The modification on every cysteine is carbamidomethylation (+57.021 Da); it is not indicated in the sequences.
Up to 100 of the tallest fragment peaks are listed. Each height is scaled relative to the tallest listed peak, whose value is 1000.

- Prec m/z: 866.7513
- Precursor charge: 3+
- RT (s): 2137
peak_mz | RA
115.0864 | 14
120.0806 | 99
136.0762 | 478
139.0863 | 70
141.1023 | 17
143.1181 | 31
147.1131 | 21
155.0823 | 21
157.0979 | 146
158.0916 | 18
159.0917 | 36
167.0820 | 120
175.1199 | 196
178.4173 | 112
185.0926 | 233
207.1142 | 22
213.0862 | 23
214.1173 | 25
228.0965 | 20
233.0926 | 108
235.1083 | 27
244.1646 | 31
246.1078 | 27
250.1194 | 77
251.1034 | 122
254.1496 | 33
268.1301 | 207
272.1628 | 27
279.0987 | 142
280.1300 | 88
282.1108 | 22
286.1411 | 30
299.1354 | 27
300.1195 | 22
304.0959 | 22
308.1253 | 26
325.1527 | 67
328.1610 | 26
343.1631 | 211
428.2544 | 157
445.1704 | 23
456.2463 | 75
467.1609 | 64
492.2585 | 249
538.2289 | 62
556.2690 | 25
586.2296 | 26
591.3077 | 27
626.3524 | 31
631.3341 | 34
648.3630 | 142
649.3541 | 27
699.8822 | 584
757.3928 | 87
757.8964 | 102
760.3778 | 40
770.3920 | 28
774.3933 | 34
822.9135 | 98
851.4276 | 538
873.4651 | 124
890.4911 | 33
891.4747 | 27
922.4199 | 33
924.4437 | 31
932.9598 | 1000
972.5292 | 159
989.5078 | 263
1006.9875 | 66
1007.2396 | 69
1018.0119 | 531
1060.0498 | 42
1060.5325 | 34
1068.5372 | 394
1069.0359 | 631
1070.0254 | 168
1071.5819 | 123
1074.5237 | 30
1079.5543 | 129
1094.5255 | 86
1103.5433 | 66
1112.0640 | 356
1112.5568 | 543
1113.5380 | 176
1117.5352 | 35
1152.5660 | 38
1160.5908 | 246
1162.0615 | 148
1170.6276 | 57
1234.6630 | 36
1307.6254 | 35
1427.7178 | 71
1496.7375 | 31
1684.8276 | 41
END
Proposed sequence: YDPSTGIYGMDFYVVLERPGYR
Assignment confidence: 0.99
Chemical formula: C120H172N28O35S | Matched intensity: 78% | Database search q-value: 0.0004 | Observed mass: 2597.232 Da
Fragment matches: 932.9598: y15++; 1069.0359: y18++ M+1; 699.8822: y11++; 1112.5568: y19++ M+1; 851.4276: y14++; 1018.0119: y17++; 136.0762: immonium Y; 1068.5372: y18++; 1112.0640: y19++; 989.5078: y16++; 492.2585: y4; 1160.5908: y20++; 185.0926: int PS; 343.1631: int PSTG; 268.1301: int PST-H2O; 175.1199: y1; 972.5292: y8-NH3; 157.0979: int PS-CO; 279.0987: b2; 648.3630: y5; 873.4651: y7-NH3; 1071.5819: y9-NH3; 251.1034: a2; 167.0820: int PS-H2O; 757.8964: y12++ M+1; 120.0806: immonium F; 822.9135: y13++; 757.3928: y12++; 456.2463: int PSTGI; 1103.5433: y19-NH3++; 467.1609: int YGMD; 1684.8276: y14-NH3; 760.3778: y6-NH3; 1234.6630: y10-NH3; 631.3341: y5-NH3; 890.4911: y7; 254.1496: int TGI-H2O; 1496.7375: y12-NH3; 626.3524: y10++; 924.4437: y15-NH3++; 286.1411: int PST; 272.1628: int TGI; 246.1078: int STG; 213.0862: int DP; 445.1704: b4-H2O; 282.1108: int DPS-H2O; 300.1195: int DPS; 304.0959: int GMD; 155.0823: int PG; 228.0965: int STG-H2O; 158.0916: y1-NH3

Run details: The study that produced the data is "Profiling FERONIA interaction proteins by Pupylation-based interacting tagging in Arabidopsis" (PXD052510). Organism(s): Arabidopsis thaliana. Recorded for this sample: strain: Col-0; extract: anti-FLAG immunoprecipitation of pupylated proteins. Digestion was done with trypsin. The fragmentation method was HCD, and the measurements were made on Orbitrap Fusion Lumos.